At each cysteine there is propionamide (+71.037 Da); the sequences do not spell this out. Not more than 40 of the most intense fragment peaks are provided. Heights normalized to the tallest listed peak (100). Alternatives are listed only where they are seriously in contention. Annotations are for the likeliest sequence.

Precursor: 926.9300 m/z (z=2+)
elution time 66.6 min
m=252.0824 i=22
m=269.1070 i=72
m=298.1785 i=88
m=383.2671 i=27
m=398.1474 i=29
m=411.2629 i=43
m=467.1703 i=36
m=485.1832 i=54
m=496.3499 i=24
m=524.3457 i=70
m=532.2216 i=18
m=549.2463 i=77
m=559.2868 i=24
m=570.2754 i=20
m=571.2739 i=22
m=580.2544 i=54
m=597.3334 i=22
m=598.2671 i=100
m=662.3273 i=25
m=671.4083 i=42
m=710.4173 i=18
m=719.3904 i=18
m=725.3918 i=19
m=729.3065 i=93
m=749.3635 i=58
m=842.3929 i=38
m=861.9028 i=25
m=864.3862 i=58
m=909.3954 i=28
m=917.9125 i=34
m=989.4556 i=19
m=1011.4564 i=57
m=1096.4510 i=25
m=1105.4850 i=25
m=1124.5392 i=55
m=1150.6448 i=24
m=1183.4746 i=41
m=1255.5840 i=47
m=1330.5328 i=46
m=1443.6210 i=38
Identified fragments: 549.2463 y4 | 662.3273 y5 +I | 749.3635 y6 +S | 864.3862 y7 +D | 1011.4564 y8 +F | 1124.5392 y9 +L | 1255.5840 y10 +M | 269.1070 b2 +MH | 398.1474 b3 +E | 485.1832 b4 +S | 598.2671 b5 +L | 729.3065 b6 +M | 842.3929 b7 +L | 989.4556 b8 +F | 532.2216 y4-NH3 | 467.1703 b4-H2O | 580.2544 b5-H2O | 570.2754 a5 | 917.9125 parent-H2O++
Putative peptide: MHESLMLFDSICNNK
Assignment confidence: secure, 99%
Close rivals: none in contention
Modified residues: only the fixed ones | Molecular formula: C78H125N21O25S3 | Monoisotopic mass: 1851.8318 Da | Bond coverage: 10 of 14 | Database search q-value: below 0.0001 | Species: Homo sapiens | Measured neutral mass: 1851.845 Da
Probable second peptide in the scan: SPLIIFSDCDM[Oxidation]NNAVK [z=2] - 298.1785 b3 | 411.2629 b4 | 524.3457 b5 | 1183.4746 y10 | 1330.5328 y11 | 1443.6210 y12

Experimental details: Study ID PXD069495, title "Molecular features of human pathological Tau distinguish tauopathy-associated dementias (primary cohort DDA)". Derived from Homo sapiens. The digestion used trypsin. Spectra from timsTOF Pro.